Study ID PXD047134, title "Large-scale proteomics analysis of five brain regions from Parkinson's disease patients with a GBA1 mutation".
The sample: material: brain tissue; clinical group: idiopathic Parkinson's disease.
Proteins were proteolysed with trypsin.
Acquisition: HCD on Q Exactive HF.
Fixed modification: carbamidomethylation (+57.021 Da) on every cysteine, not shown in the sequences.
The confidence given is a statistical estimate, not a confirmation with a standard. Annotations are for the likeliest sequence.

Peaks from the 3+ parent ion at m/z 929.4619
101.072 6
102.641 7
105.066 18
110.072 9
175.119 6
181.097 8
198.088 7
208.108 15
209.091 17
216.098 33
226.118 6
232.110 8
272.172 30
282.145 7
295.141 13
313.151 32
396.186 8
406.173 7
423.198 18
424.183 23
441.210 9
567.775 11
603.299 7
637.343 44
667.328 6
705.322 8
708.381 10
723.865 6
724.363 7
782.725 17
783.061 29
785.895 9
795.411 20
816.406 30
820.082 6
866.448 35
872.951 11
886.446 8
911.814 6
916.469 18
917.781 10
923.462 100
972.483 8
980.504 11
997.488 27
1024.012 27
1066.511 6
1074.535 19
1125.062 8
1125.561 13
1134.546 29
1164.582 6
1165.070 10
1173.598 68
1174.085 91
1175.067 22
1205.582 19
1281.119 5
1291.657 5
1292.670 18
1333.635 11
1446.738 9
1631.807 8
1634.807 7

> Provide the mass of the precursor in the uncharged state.
2785.364 Da, found by subtracting 1.00728 from the m/z and multiplying the difference by 3.

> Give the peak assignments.
175.119 (y1 +R), 272.172 (y2 +P), 637.343 (y6), 708.381 (y7 +A), 795.411 (y8 +S), 866.448 (y9 +A), 997.488 (y10 +M), 1134.546 (y11 +H), 567.775 (y11 2+), 1205.582 (y12 +A), 603.299 (y12 2+), 1333.635 (y13 +Q), 667.328 (y13 2+), 1446.738 (y14 +L), 723.865 (y14 2+), 1631.807 (y16 +GQ), 816.406 (y16 2+), 872.951 (y17 2+ +L), 916.469 (y18 2+ +S), 980.504 (y19 2+ +Q), 1024.012 (y20 2+ +S), 1074.535 (y21 2+ +T), 1125.062 (y22 2+ +T), 1173.598 (y23 2+ +P), 1281.119 (y25 2+ +SQ), 226.118 (b2 +QP), 313.151 (b3 +S), 441.210 (b4 +Q), 1164.582 (y23-H2O 2+), 1165.070 (y23-NH3 2+), 208.108 (b2-H2O), 209.091 (b2-NH3), 295.141 (b3-H2O), 423.198 (b4-H2O), 424.183 (b4-NH3), 1634.807 (b16-H2O), 886.446 (b17-H2O 2+), 1066.511 (b21-H2O 2+), 101.072 (a1), 923.462 (precursor-H2O 3+), 198.088 (internal SQ-H2O), 216.098 (internal SQ), 110.072 (Imm-H), 724.363 (y14 2+ 13C), 1125.561 (y22 2+ 13C)

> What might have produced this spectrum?
QPSQPTTSQSLGQLQAHMASAPGPNPR - 0.99

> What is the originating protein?
Isoform 3 of Synaptotagmin-7 (SYT7, O43581-3), residues 239 to 265 (other genes whose proteins hold it: 1).

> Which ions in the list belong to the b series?
b2, b3 and b4.

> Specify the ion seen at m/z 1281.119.
The ion y25 2+ accounts for m/z 1281.119: the last 25 residues (SQPTTSQSLGQLQAHMASAPGPNPR), charge 2+.

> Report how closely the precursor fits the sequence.
The deviation from the calculated m/z of 929.4595 is +2.6 ppm.